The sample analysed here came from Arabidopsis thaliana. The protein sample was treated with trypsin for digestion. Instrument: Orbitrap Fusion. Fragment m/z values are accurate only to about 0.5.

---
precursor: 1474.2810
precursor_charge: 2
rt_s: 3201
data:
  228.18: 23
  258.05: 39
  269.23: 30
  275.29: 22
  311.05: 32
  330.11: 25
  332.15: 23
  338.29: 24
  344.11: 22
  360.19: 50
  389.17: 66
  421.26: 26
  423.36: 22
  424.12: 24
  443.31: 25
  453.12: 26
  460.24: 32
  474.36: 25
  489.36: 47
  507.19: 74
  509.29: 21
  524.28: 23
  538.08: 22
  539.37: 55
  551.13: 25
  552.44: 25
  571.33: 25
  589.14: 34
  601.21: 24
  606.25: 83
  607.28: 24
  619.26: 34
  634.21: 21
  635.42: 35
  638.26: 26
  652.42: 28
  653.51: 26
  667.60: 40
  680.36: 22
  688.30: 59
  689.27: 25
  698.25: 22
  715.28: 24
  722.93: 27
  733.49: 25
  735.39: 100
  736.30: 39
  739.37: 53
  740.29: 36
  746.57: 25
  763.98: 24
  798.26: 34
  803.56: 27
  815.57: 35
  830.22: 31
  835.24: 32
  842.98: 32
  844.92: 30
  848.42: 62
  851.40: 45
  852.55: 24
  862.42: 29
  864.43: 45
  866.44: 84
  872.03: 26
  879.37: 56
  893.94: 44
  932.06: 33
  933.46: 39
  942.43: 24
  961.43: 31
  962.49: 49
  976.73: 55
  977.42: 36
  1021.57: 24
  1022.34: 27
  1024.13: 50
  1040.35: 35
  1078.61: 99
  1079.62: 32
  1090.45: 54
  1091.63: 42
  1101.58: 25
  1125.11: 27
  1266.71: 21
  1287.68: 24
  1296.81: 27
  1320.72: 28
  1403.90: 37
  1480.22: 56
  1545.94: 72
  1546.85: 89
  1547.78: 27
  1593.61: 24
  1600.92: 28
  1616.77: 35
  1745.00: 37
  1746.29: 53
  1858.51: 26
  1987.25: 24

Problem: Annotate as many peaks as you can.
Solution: y2 = 275.29; y3 = 389.17; y5 = 601.21; y6 = 688.30; y7 = 851.40; y9 = 1021.57; y10 = 1078.61; y15 = 1545.94; y16 = 1616.77; y17 = 1745.00; y24++ = 1296.81; b4 = 453.12; b5 = 552.44; b6 = 715.28; b7 = 862.42; b8 = 961.43; b9 = 1090.45; y24-H2O++ = 1287.68; b3-H2O = 338.29; a5 = 524.28; a8 = 933.46; y6 isotope = 689.27; y7 isotope = 852.55; y10 isotope = 1079.62; b9 isotope = 1091.63

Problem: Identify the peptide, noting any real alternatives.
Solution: LLEPVYM[+15.9949]VEIQAPEGALGGIYSVLNQK
Certainty: firm
Other candidates: none found

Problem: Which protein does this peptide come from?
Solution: Elongation factor 2 (LOS1, Q9ASR1), residues 725 to 751 (shared; other genes: 5).